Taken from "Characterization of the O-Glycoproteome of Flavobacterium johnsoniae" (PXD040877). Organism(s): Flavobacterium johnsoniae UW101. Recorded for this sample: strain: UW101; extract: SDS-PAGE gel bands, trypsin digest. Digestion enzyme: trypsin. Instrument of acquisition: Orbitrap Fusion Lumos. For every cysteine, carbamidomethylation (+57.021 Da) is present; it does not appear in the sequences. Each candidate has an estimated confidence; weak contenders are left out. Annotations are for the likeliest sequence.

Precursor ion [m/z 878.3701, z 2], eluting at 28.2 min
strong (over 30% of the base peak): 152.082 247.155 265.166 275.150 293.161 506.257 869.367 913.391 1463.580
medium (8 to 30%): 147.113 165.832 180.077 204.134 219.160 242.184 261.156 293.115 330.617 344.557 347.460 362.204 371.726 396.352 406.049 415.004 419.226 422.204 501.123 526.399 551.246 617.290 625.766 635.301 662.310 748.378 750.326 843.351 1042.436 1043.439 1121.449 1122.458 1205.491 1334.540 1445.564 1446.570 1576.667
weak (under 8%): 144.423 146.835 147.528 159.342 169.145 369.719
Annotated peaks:
- y1 +K, 147.113
- y2 +G, 204.134
- y3 +G, 261.156
- y4 +T, 362.204
- y5 +G, 419.226
- y6 +S, 506.257
- y7 +E, 635.301
- y8 +D, 750.326
- y9 +Y, 913.391
- y10 +E, 1042.436
- y11 +Y, 1205.491
- y12 +E, 1334.540
- y13 +E, 1463.580
- y14 +I, 1576.667
- b1 +[Acetyl]-H, 180.077
- b2 +I, 293.161
- b3 +E, 422.204
- b4 +E, 551.246
- b6 +YE, 843.351
- b8 +YD, 1121.449
- y7-H2O, 617.290
- y13-H2O, 1445.564
- b2-H2O, 275.150
- a1, 152.082
- a2, 265.166
- parent-H2O++, 869.367
- EY internal, 293.115
- y10 13C, 1043.439
- b8 13C, 1122.458
- y13-H2O 13C, 1446.570
Candidate sequences:
- [Acetyl]-HIEEYEYDESGTGGK [0.85]
Chemical formula: C75H106N18O31
Calculated monoisotopic mass: 1754.7271 Da
Precursor error: -0.8 ppm
Bond coverage: 14 of 14
Protein match: Uncharacterized protein (Fjoh_0609, A5FMC3)
Position in protein: 278-292
Species: Flavobacterium johnsoniae
Residues whose order the peaks leave open: none